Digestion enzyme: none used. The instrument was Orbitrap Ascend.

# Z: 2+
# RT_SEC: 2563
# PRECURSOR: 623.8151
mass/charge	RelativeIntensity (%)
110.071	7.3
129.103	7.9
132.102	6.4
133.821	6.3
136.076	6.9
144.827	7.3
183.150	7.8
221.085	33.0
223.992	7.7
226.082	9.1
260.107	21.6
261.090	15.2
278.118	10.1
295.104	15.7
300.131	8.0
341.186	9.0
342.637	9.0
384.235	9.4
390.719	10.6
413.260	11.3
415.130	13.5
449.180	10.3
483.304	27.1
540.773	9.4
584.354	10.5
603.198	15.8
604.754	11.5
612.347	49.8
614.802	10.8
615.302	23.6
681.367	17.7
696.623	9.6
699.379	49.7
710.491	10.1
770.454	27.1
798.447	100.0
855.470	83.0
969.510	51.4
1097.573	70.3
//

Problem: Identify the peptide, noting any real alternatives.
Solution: RQVVESVGNQM
Estimated probability: 99%

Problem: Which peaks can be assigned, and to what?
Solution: 278.118 = y2 | 449.180 = y4 | 384.235 = b3 | 483.304 = b4 | 612.347 = b5 | 699.379 = b6 | 798.447 = b7 | 855.470 = b8 | 969.510 = b9 | 1097.573 = b10 | 260.107 = y2-18 | 261.090 = y2-17 | 681.367 = b6-18 | 341.186 = b6-18^2 | 390.719 = b7-18^2 | 540.773 = b10-17^2 | 584.354 = a5 | 770.454 = a7 | 615.302 = parent-17^2 | 300.131 = int. GNQ

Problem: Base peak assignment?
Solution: m/z: 798.447 | Ion: b7 | Description: the first 7 residues (RQVVESV), charge 1+